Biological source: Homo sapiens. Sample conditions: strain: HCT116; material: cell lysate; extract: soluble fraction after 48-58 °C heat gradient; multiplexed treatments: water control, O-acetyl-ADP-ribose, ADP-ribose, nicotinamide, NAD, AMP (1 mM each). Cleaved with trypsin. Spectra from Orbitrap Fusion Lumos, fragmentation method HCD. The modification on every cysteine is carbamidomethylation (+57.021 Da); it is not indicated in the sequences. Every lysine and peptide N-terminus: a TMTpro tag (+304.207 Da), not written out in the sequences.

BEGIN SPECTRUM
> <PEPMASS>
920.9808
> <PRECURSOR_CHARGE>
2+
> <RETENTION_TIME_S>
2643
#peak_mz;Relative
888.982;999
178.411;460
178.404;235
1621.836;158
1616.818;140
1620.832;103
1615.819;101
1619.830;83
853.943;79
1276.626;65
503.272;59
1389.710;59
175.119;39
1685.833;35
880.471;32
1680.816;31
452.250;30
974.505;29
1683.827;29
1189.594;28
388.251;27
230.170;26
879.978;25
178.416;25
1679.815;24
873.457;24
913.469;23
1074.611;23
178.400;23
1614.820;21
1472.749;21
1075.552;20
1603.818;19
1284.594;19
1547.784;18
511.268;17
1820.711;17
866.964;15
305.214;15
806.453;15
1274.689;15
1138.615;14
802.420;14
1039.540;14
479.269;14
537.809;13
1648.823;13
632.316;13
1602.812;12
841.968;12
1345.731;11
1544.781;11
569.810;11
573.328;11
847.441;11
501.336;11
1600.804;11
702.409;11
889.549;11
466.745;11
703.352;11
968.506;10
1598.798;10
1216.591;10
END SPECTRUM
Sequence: M[Oxidation]LSNTTAVAEAWAR (fairly high, 90%)
Mass error: -0.2 ppm | Matched intensity: 44% | Cleavages seen: 11 of 13 | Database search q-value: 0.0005 | Taxon: Homo sapiens | Specificity: one end was not made by the enzyme | Order taken from the database: A11-A13
Peak annotations:
888.982 precursor-CH4SO++
1276.626 y12
503.272 y4
1389.710 y13
175.119 y1
452.250 b1
974.505 y9
1189.594 y11
873.457 y8
1074.611 b8-CH4SO
1075.552 y10
305.214 cleaved tag
1274.689 b10-CH4SO
1138.615 b8
802.420 y7
1039.540 b7
1648.823 b13-H2O
632.316 y5
1345.731 b11-CH4SO
501.336 b2-CH4SO
702.409 b4-CH4SO
703.352 y6
968.506 b6